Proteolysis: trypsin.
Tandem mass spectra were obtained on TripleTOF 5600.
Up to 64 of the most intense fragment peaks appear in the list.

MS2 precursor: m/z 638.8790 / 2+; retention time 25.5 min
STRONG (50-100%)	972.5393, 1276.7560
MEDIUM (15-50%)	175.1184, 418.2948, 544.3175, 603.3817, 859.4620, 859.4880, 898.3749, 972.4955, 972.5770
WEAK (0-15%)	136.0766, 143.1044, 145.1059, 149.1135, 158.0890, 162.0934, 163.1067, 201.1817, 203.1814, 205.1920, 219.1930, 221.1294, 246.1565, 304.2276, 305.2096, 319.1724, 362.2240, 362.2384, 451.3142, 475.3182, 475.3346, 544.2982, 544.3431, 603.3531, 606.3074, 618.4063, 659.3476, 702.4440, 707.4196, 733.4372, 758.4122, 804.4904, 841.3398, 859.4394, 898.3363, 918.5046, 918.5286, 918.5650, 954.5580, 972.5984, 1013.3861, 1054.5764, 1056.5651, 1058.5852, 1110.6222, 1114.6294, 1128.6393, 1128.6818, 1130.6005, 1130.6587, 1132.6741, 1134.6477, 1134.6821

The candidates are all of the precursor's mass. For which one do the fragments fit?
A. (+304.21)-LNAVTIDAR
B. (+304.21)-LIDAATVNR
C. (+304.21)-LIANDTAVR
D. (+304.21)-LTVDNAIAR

D = (+304.21)-LTVDNAIAR.

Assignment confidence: very high
Identified fragments: p 1276.76, y8 859.46, y1 175.12, b1 418.29, y5 544.32, y7 758.41, b4 733.44, y6 659.35, tag ion 305.21, y2 246.16, b3 618.41